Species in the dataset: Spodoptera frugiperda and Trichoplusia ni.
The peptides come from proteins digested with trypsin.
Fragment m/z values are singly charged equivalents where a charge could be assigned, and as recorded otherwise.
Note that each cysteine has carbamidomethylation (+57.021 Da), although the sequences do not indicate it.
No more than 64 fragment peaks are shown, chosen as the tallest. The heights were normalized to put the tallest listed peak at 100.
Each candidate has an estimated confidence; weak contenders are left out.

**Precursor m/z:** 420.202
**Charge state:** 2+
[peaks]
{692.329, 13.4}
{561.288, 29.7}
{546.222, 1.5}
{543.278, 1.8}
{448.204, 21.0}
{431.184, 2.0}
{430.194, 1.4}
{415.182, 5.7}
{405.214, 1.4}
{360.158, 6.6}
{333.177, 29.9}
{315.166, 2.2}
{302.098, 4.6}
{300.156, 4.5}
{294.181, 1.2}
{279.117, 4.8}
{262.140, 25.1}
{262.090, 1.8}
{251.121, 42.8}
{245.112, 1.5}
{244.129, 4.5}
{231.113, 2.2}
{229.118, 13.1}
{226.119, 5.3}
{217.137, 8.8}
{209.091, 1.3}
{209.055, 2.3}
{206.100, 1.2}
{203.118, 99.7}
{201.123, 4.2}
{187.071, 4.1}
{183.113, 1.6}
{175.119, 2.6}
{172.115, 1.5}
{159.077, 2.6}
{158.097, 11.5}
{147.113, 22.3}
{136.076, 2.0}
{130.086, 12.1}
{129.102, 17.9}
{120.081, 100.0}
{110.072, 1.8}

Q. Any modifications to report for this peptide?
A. Modifications to report: none.

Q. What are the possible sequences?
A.
1. FMLDADK: very high

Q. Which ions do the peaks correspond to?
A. y1 147.113; y2 262.140; y3 333.177; y4 448.204; y5 561.288; y6 692.329; b2 279.117; y1-H2O 129.102; y1-NH3 130.086; y2-H2O 244.129; y2-NH3 245.112; y3-H2O 315.166; y4-H2O 430.194; y5-H2O 543.278; a2 251.121; internal DA-CO 159.077; internal DA 187.071; internal LD-CO 201.123; internal LD 229.118; internal LDA 300.156; internal DAD 302.098; internal MLD 360.158; internal LDAD 415.182; imm(F) 120.081

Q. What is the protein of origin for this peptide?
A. DNA replication licensing factor MCM6 (LOC118270792, A0A2H1VSP1, Spodoptera frugiperda), residues 190 to 196 (not unique: other genes encoding it, 1).